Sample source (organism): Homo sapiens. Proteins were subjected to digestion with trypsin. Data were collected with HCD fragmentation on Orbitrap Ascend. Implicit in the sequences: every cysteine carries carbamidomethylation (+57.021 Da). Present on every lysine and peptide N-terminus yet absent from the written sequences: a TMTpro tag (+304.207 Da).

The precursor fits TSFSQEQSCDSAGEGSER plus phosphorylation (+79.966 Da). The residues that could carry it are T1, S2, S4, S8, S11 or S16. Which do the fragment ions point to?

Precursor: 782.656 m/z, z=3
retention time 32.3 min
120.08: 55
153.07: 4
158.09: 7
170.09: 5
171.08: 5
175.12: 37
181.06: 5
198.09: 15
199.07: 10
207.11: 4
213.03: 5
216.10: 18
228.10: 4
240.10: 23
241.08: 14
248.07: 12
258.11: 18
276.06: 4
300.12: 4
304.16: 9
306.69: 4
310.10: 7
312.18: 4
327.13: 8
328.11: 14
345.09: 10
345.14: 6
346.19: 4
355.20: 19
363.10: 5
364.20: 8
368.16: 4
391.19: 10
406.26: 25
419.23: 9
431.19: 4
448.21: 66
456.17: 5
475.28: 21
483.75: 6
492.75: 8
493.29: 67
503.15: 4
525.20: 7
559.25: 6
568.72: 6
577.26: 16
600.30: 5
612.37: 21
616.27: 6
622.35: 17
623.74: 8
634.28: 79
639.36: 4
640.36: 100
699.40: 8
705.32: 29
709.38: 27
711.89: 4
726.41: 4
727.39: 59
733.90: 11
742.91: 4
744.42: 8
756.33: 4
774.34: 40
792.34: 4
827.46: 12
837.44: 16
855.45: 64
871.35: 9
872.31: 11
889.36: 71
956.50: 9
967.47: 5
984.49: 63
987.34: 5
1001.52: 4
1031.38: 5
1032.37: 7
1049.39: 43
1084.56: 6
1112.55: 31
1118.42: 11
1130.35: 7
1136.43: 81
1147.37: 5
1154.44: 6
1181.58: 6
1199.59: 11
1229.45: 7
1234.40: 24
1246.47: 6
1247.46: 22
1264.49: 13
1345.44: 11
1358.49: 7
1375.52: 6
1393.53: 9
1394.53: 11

The assignment to S11 agrees with y8 at 872.31, y10 at 1147.37 and b8 at 1199.59, while the assignment to S8 does not. Judged by y4 at 448.21, y6 at 634.28 and y7 at 705.32, the fit is to S11 and not to S16. ion(s): b4 at 727.39, b5 at 855.45 and b6 at 984.49 | fits: S11 | does not fit: S4. S11 is the site: TSFSQEQSCDS(+79.97)AGEGSER.

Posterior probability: 99%
Ion assignments:
immonium F	120.08
y1-NH3	158.09
y1	175.12
y4-NH3++	216.10
QE-H2O internal	240.10
SC internal	248.07
QE internal	258.11
CD internal	276.06
y2	304.16
SQE-H2O internal	327.13
SCD-H2O internal	345.09
SQE internal	345.14
SCD internal	363.10
y3	391.19
b1	406.26
y4-NH3	431.19
y4	448.21
b2-H2O	475.28
b2	493.29
y10-H3PO4++	525.20
y5-H2O	559.25
y11-H3PO4++	568.72
y5	577.26
a3	612.37
y6-H2O	616.27
b3-H2O	622.35
y6	634.28
b3	640.36
a4	699.40
y7	705.32
b4-H2O	709.38
b4	727.39
y8-H3PO4	774.34
a5	827.46
b5-H2O	837.44
b5	855.45
y8	872.31
y9-H3PO4	889.36
a6	956.50
b6-NH3	967.47
b6	984.49
y9	987.34
y10-H3PO4	1049.39
a7	1084.56
b7	1112.55
y10-NH3	1130.35
y11-H3PO4	1136.43
y10	1147.37
b8-H2O	1181.58
b8	1199.59
y11	1234.40
y12-H3PO4	1264.49
y12-NH3	1345.44
y13-H3PO4	1393.53
y13-H3PO4 isotope	1394.53